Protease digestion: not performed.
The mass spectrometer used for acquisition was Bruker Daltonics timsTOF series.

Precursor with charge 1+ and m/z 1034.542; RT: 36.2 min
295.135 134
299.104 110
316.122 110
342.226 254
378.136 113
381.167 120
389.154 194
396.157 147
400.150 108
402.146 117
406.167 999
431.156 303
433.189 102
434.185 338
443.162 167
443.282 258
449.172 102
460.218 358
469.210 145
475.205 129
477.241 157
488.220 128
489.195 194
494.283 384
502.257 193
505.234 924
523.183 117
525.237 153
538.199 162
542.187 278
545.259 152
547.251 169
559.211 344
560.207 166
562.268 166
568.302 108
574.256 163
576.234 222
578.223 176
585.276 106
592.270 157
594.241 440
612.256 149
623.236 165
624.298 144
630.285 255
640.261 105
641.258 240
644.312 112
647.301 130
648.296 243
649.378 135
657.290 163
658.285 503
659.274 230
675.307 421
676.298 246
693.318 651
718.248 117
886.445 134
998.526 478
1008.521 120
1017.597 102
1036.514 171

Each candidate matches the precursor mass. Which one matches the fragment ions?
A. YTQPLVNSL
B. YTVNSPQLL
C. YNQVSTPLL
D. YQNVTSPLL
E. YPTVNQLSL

Best fit: C

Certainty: 0.99
Assignments: {"342.226": "y3", "406.167": "b3", "443.282": "y4", "477.241": "a4", "488.220": "b4-NH3", "505.234": "b4", "574.256": "b5-H2O", "592.270": "b5", "675.307": "b6-H2O", "676.298": "b6-NH3", "693.318": "b6"}